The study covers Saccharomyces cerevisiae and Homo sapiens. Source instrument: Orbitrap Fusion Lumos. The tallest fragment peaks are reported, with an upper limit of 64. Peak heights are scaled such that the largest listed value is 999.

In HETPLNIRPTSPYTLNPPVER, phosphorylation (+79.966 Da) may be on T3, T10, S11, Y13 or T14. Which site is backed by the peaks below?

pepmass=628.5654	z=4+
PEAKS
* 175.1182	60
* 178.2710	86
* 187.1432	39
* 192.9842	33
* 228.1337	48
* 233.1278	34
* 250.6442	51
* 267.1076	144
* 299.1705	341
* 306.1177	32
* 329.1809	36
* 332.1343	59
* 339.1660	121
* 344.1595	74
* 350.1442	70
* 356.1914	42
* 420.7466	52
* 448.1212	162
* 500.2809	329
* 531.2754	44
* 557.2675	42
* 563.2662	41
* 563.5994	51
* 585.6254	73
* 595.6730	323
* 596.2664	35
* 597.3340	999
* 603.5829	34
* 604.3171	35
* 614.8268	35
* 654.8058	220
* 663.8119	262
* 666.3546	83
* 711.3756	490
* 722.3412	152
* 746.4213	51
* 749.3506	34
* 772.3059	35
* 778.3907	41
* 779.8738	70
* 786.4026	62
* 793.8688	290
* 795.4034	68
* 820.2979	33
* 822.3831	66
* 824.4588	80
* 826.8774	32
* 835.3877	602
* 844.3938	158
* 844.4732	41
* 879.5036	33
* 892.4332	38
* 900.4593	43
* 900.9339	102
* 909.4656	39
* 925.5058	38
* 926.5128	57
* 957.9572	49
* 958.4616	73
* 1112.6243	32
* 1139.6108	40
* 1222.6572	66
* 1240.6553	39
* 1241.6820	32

Fits T3, not T10: b3 at 448.1212 and b6 at 772.3059. T3 fits b3 at 448.1212 and b6 at 772.3059; the alternative, S11, fails to. T3 fits b3 at 448.1212, b11^2 at 663.8119 and b6 at 772.3059; the alternative, Y13, fails to. T3 bears the modification, and the peptide is HET[Phospho]PLNIRPTSPYTLNPPVER.

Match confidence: probable, 95%
Annotation:
- y1, 175.1182
- y4, 500.2809
- y4^2, 250.6442
- y5, 597.3340
- y5^2, 299.1705
- y6, 711.3756
- y6^2, 356.1914
- y7, 824.4588
- y8, 925.5058
- b2, 267.1076
- b3, 448.1212
- b6, 772.3059
- b11^2, 663.8119
- b13^2, 793.8688
- b14^2, 844.3938
- b14^3, 563.2662
- b15^2, 900.9339
- b16^2, 957.9572
- b3-H3PO4, 350.1442
- b11-H3PO4^2, 614.8268
- b11-H2O^2, 654.8058
- b14-H3PO4^2, 795.4034
- b14-H2O^2, 835.3877
- internal LN, 228.1337
- internal TLN, 329.1809
- b14^3 isotope, 563.5994
- b16^2 isotope, 958.4616